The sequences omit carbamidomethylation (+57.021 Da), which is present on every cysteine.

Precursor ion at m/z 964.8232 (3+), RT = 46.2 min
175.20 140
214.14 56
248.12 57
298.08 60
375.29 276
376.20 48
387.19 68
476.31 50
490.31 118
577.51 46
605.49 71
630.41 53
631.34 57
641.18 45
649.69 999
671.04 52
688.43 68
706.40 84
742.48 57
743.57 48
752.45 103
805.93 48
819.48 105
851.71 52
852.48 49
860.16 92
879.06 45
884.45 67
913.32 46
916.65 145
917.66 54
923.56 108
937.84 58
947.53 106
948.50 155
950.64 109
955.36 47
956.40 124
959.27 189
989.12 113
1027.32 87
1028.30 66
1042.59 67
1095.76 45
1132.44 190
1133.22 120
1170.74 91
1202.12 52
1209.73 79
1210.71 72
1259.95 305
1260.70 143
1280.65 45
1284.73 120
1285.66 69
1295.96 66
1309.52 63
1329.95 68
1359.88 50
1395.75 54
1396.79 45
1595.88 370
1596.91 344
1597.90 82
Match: (fo)-ASEASRPIMAQNPVDAPGRPEVTDVTR, about even, 50%; alternatively AS(fo)EASRPIMAQNPVDAPGRPEVTDVTR, less likely, 20%
The doubt is over which residue is modified.
Measured neutral mass: 2891.448 Da
Peak assignments for the first candidate: 175.20 = y1 | 375.29 = y3 | 376.20 = y3 iso1 | 387.19 = b4 | 490.31 = y4 | 630.41 = b6 | 649.69 = y12 2+ | 819.48 = y7 | 860.16 = y24 3+ | 916.65 = y8 | 917.66 = y8 iso1 | 959.27 = prec-H2O 3+ | 989.12 = b19 2+ | 1027.32 = y19 2+ | 1042.59 = b10 | 1132.44 = y21 2+ | 1170.74 = b11 | 1202.12 = b23 2+ | 1209.73 = y11-NH3 | 1210.71 = y11-NH3 iso1 | 1259.95 = b24 2+ | 1284.73 = b12 | 1285.66 = b12 iso1 | 1309.52 = b25 2+ | 1359.88 = b26 2+ | 1395.75 = y13-NH3 | 1396.79 = y13-NH3 iso1 | 1595.88 = b15 | 1596.91 = b15 iso1

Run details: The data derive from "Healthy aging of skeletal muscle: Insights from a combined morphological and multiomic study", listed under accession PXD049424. The material is from Homo sapiens. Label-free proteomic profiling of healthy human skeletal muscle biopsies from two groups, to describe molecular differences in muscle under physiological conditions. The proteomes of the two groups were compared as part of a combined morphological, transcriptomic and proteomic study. Sample details: material: skeletal muscle biopsy; clinical group: healthy (no neuromuscular disorder); extract: whole tissue protein lysate, tryptic digest. Protein digestion was performed with trypsin. These are HCD spectra acquired on Orbitrap Fusion Lumos. Expect fragment mass errors of up to 0.5 m/z.